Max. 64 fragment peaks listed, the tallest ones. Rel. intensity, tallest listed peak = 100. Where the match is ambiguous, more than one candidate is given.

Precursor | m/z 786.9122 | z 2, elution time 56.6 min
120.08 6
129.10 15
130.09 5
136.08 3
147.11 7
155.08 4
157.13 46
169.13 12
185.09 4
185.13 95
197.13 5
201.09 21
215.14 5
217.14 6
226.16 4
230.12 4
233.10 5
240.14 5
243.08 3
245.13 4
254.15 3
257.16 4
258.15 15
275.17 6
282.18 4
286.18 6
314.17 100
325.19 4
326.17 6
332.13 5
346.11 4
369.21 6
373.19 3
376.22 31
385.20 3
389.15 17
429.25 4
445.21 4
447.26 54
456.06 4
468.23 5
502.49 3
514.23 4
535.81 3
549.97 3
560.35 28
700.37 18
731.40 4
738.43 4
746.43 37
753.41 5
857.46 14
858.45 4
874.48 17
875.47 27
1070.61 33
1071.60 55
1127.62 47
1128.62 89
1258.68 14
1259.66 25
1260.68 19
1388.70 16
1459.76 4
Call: IAEMGPVQ(deam)WLATQK (prob. 98%)
PTMs: deamidation on Q8
Calculated monoisotopic mass: 1571.8018 Da
Precursor error: +5.1 ppm
Intensity explained: 75%
Bonds covered: 11 of 13
Source protein: Interleukin-17 receptor B (IL17RB, Q9NRM6)
Protein positions: 373-386
Organism: Homo sapiens
Neutral mass: 1571.810 Da
Order taken from the database: I1-A2, P6-V7
Fragment matches:
mz,ion
129.10,y1-H2O
130.09,y1-NH3
147.11,y1
155.08,int. GP
157.13,a2
169.13,int. PV-CO
185.13,b2
197.13,int. PV
201.09,int. AE
230.12,int. TQ
254.15,int. GPV
257.16,y2-H2O
258.15,y2-NH3
275.17,y2
286.18,a3
314.17,b3
326.17,int. PVQ(deam)
332.13,int. AEM
376.22,y3
385.20,int. MGPV
389.15,int. AEMG
429.25,y4-H2O
445.21,b4
447.26,y4
560.35,y5
746.43,y6
857.46,y7-H2O
858.45,y7-NH3
875.47,y7
1071.60,y9
1128.62,y10
1259.66,y11
1388.70,y12

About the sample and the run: Sample source (organism): Homo sapiens. Enzyme: trypsin. Acquired with HCD fragmentation.